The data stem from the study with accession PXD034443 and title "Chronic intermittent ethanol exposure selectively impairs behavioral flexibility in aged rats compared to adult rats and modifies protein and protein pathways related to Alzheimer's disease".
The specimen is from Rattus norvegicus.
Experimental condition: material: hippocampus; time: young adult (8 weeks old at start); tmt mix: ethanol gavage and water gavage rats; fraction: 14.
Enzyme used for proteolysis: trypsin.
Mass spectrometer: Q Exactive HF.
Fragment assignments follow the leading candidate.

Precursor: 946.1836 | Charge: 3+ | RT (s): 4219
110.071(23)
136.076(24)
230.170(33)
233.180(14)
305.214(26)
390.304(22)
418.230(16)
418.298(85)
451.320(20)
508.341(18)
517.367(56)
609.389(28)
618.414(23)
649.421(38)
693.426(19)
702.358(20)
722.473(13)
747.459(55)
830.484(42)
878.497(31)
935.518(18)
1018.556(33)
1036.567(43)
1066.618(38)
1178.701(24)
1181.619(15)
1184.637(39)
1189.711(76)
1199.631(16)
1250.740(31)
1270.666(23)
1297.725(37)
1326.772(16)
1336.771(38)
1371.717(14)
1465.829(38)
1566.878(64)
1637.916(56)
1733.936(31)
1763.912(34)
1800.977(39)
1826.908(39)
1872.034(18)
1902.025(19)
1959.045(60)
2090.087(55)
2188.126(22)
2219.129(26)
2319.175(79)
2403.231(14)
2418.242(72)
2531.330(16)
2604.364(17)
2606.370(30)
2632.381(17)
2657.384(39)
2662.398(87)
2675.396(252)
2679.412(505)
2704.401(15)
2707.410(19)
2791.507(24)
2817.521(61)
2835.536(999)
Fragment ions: y1 451.320; y3 649.421; y7 1066.618; y9 1250.740; y11 1465.829; y12 1566.878; y13 1637.916; y14 1800.977; y15 1902.025; y16 1959.045; y17 2090.087; y18 2219.129; b1 418.298; b2 517.367; b3 618.414; b4 747.459; b5 878.497; b6 935.518; b7 1036.567; b8 1199.631; b9 1270.666; b10 1371.717; b18 2188.126; b7-H2O 1018.556; b8-H2O 1181.619; a1 390.304; Y immonium 136.076; cleaved tag 305.214
Match: [TMTpro]-LVTEMGTYATQSALSSSRPTK[TMTpro]
How sure: confident
PTMs: a TMTpro tag on the N-terminus and a TMTpro tag on K21
Precursor mass error: -0.3 ppm
Share of listed intensity explained: 26%
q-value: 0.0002
Source protein: Coatomer subunit beta (Copb1, P23514)
Protein positions: 514-534
Species: Rattus norvegicus